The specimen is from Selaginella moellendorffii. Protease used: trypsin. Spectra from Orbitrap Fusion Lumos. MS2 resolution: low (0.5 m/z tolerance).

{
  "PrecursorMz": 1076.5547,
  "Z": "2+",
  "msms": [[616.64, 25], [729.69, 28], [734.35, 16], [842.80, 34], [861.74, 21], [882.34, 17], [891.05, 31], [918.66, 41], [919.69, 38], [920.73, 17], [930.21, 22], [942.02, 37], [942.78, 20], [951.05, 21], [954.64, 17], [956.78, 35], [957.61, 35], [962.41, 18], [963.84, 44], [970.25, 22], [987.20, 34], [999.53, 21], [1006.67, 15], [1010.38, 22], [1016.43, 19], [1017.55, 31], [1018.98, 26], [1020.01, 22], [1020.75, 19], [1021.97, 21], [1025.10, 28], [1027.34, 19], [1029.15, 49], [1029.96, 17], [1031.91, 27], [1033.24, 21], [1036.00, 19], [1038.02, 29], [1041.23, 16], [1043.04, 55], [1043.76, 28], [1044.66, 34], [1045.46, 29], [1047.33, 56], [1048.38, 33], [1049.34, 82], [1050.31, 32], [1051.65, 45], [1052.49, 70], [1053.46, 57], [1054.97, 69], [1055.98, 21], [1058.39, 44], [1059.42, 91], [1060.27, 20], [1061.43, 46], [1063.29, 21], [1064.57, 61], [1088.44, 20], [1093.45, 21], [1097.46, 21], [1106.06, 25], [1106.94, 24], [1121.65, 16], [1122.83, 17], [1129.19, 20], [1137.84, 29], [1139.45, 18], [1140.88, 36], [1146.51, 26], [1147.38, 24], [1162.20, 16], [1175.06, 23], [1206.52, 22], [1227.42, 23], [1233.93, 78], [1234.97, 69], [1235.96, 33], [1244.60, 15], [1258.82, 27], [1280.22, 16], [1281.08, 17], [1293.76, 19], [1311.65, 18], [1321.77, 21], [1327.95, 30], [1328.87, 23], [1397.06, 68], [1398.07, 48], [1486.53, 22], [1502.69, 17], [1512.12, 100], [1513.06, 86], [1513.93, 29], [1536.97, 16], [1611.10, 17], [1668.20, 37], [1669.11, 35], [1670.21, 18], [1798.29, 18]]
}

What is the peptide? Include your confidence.
INQEGVDYYNNLINELLK
Assignment confidence: 99%

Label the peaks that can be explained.
y5 at 616.64; y6 at 729.69; y7 at 842.80; y8 at 956.78; y10 at 1233.93; y10 iso1 at 1234.97; b11-NH3 at 1293.76; y11 at 1397.06; y11 iso1 at 1398.07; y12 at 1512.12; y12 iso1 at 1513.06; b13 at 1536.97; y13 at 1611.10; y14 at 1668.20; y14 iso1 at 1669.11

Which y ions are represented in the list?
y5, y6, y7, y8, y10, y11, y12, y13 and y14.

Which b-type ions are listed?
b13.